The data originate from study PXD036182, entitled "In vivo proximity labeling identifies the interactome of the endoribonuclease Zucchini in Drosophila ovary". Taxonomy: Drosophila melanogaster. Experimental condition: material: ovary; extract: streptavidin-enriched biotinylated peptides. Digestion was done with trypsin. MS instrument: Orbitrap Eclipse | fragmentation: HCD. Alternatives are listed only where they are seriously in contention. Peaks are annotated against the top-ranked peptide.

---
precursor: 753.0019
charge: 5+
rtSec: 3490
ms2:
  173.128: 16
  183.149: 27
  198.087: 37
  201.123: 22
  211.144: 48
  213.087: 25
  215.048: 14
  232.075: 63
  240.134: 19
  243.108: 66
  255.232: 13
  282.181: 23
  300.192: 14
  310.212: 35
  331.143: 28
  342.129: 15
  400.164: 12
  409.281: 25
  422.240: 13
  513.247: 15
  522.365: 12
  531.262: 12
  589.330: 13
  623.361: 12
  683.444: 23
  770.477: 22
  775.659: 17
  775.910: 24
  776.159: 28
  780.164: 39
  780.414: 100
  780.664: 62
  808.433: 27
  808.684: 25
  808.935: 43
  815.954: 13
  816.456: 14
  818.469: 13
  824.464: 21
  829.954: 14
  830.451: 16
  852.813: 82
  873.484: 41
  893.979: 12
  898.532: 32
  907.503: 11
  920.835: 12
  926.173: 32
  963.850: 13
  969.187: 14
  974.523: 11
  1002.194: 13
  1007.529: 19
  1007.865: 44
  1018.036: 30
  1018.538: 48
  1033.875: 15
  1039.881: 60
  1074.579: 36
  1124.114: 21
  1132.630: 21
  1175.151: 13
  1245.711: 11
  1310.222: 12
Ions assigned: 589.330: y5; 818.469: y7 +TK; 1132.630: y11; 1245.711: y12 +L; 623.361: y12^2+; 824.464: y22^3+; 873.484: y23^3+ +F; 926.173: y25^3+ +GT; 969.187: y26^3+ +E; 1007.529: y27^3+ +D; 1039.881: y28^3+ +P; 232.075: b2 +AC[+57.0215]; 331.143: b3 +V; 531.262: b5 +SI; 400.164: b4-18; 513.247: b5-18; 282.181: internal VSI-18; 300.192: internal VSI; 342.129: internal PDE; 1007.865: y27^3+ isotope
Call: AC[+57.0215]VSILPDEGTFNVDNIRIC[+57.0215]KILGSGLTKSEVVR 0.90
Modified residues: carbamidomethylation on C2 and carbamidomethylation on C20; Elemental formula: C162H274N46O52S2; Calculated monoisotopic mass: 3759.9652 Da; Error: +2.1 ppm; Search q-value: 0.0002; Source protein: T-complex protein 1 subunit theta (CCT8, Q7K3J0); Observed mass: 3759.973 Da; Order not shown by the fragments: A1-C2, S4-I5, G10-T11, N13-I22, G24-L27, T28-K29, S30-R34